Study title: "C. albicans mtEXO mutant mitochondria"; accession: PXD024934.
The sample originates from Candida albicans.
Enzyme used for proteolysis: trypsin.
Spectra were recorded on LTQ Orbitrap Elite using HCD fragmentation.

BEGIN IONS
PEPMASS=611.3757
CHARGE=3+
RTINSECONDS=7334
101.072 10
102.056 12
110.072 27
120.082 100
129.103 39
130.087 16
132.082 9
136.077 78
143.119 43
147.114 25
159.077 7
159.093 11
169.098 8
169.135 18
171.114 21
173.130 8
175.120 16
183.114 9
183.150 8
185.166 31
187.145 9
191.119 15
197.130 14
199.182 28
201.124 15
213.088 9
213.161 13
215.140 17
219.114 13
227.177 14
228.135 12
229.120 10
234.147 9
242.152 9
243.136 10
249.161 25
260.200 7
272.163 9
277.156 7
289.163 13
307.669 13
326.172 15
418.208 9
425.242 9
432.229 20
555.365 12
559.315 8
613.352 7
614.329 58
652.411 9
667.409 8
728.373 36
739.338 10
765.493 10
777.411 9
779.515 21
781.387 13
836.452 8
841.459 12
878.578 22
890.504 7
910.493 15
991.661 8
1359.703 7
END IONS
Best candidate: IIKPDLVVLLNPVENR
Confidence: 0.99
Runners-up: none in contention
Elemental formula: C84H146N22O23
Theoretical neutral mass: 1831.0931 Da
Error: +6.6 ppm
Matched intensity: 28%
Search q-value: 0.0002
Organism: Candida albicans
Precursor neutral mass: 1831.105 Da
Order not shown by the fragments: K3-V7, P12-V13
Labelled peaks:
175.120	y1
289.163	y2
418.208	y3
614.329	y5
307.669	y5(2+)
728.373	y6
841.459	y7
227.177	b2
779.515	b7
878.578	b8
991.661	b9
169.135	b3-H2O(2+)
199.182	a2
326.172	internal PDL
425.242	internal PDLV
102.056	imm(E)